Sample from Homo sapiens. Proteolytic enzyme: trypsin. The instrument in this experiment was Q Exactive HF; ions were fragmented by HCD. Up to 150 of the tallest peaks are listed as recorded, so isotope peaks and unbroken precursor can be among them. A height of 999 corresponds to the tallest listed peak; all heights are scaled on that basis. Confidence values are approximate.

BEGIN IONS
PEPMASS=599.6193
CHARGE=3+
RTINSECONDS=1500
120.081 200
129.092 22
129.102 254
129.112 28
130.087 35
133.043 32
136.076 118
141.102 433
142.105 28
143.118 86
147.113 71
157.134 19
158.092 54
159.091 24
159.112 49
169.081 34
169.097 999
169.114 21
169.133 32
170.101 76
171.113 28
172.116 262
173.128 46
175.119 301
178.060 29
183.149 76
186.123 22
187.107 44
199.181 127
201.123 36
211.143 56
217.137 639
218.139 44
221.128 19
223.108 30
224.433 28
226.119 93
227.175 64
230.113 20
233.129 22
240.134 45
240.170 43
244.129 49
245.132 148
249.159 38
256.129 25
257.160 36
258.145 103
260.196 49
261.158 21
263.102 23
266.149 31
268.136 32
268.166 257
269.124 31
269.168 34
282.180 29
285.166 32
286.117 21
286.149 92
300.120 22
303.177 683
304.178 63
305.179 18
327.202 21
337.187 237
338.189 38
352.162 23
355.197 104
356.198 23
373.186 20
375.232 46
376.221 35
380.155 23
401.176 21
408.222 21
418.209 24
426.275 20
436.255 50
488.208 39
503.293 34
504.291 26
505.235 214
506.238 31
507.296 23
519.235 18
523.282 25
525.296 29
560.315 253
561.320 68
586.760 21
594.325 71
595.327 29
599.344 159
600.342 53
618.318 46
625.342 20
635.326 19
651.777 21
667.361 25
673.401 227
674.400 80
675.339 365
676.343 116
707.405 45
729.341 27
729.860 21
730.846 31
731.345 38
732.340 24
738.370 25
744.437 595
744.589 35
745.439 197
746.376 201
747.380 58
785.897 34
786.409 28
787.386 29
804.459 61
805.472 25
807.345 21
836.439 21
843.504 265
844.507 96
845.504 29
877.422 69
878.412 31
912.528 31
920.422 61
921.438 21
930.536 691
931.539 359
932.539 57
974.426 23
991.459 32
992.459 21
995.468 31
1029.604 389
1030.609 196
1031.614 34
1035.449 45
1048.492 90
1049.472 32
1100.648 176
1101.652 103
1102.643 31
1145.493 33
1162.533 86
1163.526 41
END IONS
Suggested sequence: MLFDKNGNMAGISDQR [0.99]
Modified residues: none; Molecular formula: C74H121N23O25S2; Theoretical neutral mass: 1795.8345 Da; Precursor mass error: +0.9 ppm; Share of listed intensity explained: 30%; Backbone bonds with an ion: 12 of 15; Order not fixed by the main ion series: M1-L2, F3-K5
Interpreted peaks: y2 303.177 | a2 217.137 | y6 675.339 | y1 175.119 | y4 505.235 | y7 746.376 | Imm-F 120.081 | b2 245.132 | y6 isotope 676.343 | GIS internal 258.145 | y2-NH3 286.149 | y10 1048.492 | y11 1162.533 | y8 877.422 | y2 isotope 304.178 | b8 920.422 | y7 isotope 747.380 | y1-NH3 158.092 | y5 618.318 | GIS-H2O internal 240.134 | a2 isotope 218.139 | y4-NH3 488.208 | b6-H2O 731.345 | y11-NH3 1145.493 | y2-H2O 285.166 | y9 991.459 | y4 isotope 506.238 | Imm-R 129.112 | y7-NH3 729.341 | y3 418.209 | y9-NH3 974.426 | y3-NH3 401.176 | y9 isotope 992.459 | NGN internal 286.117 | b5 635.326 | y2 2nd isotope 305.179